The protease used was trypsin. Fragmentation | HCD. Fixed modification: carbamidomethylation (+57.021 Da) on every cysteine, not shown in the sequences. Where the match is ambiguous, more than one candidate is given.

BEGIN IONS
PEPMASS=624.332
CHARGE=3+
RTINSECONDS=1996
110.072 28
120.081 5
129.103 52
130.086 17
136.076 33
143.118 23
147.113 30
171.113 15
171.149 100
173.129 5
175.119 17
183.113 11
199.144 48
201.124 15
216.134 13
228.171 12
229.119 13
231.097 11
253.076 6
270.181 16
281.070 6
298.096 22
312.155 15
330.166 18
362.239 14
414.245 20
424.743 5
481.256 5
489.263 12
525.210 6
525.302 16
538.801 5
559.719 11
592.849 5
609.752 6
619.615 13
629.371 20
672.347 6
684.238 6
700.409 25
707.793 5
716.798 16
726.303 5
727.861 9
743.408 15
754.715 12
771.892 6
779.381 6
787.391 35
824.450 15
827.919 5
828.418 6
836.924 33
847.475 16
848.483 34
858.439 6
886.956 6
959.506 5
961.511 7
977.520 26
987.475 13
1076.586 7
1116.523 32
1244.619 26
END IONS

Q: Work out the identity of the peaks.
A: 147.113 y1 +K; 362.239 y3 +SK; 525.302 y4 +Y; 743.408 y6 +AF; 858.439 y7 +D; 987.475 y8 +E; 1116.523 y9 +E; 1244.619 y10 +K; 672.347 y11^2 +V; 787.391 y13^2 +TE; 836.924 y14^2 +V; 199.144 b2 +VV; 129.103 y1-H2O; 130.086 y1-NH3; 727.861 y12-H2O^2; 827.919 y14-H2O^2; 828.418 y14-NH3^2; 171.149 a2; 173.129 internal VT-CO; 183.113 internal VT-H2O; 201.124 internal VT; 216.134 internal SK; 228.171 internal VK; 229.119 internal EV; 231.097 internal TE; 312.155 internal VTE-H2O; 330.166 internal VTE; 120.081 immonium F; 136.076 immonium Y

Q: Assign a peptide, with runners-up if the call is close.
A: VVVTEVKEEDAFYSKK
Probability: 0.99
Probable co-eluting peptide: GIVEFASKPAAR (2+, m/z 623.35): 171.113 b2; 175.119 y1; 270.181 b3; 414.245 y4; 629.371 y6; 700.409 y7; 847.475 y8